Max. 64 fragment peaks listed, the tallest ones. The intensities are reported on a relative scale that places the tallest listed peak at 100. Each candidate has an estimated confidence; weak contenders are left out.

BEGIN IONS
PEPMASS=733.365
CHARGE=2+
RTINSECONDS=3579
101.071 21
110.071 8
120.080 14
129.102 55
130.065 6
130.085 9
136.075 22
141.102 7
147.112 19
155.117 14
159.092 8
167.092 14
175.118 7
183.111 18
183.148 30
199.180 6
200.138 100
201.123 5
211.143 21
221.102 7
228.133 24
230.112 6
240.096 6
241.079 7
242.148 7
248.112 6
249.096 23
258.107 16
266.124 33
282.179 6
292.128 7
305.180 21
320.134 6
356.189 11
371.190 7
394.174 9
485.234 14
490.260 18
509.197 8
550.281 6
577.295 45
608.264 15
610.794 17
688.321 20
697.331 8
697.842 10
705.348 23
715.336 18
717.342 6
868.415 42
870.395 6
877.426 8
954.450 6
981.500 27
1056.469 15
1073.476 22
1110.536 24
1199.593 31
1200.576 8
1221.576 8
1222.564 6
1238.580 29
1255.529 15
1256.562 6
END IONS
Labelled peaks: 200.138 = a2 | 129.102 = y1-H2O | 577.295 = y6 | 868.415 = y8 | 1238.580 = y11 | 981.500 = y9 | 228.133 = b2 | 1110.536 = y10 | 705.348 = y7 | 136.075 = imm Y | 305.180 = y3 | 101.071 = imm Q | 688.321 = y7-NH3 | 147.112 = y1 | 490.260 = y5 | 610.794 = y11-H2O++ | 258.107 = internal-QE | 485.234 = b4 | 356.189 = b3 | 130.085 = y1-NH3 | 1221.576 = y11-NH3 | 242.148 = internal-IQ | 371.190 = internal-IQE | 292.128 = internal-YQ | 230.112 = internal-QT | 240.096 = internal-QE-H2O
First choice: NIQELYQSGQTGK, 99%
Chemical formula: C62H100N18O23
Calculated mass: 1464.7209 Da
Explained intensity: 57%
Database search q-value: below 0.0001
Source protein: GIT2 (MEDL_49878, A0A8S3TUU6)
Residues: 507-519
Taxon: Mytilus edulis
Precursor neutral mass: 1464.715 Da
Stretches of unproven order: N1-I2, G9-Q10, T11-G12

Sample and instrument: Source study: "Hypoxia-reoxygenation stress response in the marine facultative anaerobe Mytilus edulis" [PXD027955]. Species: Mytilus edulis. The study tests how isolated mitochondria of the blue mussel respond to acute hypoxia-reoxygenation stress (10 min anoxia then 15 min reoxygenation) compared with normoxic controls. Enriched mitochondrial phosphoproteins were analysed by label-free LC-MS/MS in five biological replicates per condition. Digestion protease: trypsin. Instrument | Q Exactive.